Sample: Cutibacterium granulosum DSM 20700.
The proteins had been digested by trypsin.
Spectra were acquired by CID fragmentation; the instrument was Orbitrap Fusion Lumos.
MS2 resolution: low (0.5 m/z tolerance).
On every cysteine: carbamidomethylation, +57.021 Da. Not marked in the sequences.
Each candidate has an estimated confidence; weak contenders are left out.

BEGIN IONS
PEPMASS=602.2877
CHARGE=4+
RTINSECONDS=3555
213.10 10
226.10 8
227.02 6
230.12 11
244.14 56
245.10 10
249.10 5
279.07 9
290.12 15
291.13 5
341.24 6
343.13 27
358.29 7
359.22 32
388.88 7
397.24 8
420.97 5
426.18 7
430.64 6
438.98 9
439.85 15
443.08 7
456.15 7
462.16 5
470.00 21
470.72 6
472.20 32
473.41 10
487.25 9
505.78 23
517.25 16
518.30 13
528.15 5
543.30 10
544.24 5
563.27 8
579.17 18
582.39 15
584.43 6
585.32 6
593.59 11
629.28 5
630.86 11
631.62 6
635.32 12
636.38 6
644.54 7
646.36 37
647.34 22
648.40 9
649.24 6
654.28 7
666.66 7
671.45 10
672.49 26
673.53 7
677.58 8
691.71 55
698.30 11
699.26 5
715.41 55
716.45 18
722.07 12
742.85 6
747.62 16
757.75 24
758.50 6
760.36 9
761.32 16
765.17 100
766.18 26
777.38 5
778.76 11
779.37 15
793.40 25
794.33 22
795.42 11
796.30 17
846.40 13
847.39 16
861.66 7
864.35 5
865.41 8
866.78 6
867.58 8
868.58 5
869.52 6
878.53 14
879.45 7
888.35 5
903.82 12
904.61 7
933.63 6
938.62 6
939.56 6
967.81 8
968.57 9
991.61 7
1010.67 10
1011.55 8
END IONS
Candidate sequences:
1. DKDGNYNLKDFAFYDQLDPK (99%)
PTMs: none | Molecular formula: C109H156N26O36 | Theoretical neutral mass: 2405.1176 Da | Precursor error: +1.7 ppm | Residues whose order the peaks leave open: D1-A12, L17-K20
Ions assigned: {"y4": 472.20, "y6": 715.41, "y7": 878.53, "y7^2+": 439.85, "b12^2+": 691.71, "b13^2+": 765.17, "b14^2+": 846.40, "b15^2+": 903.82, "y6-17": 698.30, "a7": 779.37, "b2-18 or y2-18": 226.10, "y2 or b2": 244.14, "y3 or b3": 359.22, "b10^2+ or y5-18": 582.39, "y6-17 isotope": 699.26, "y6 isotope": 716.45, "y7 isotope": 879.45}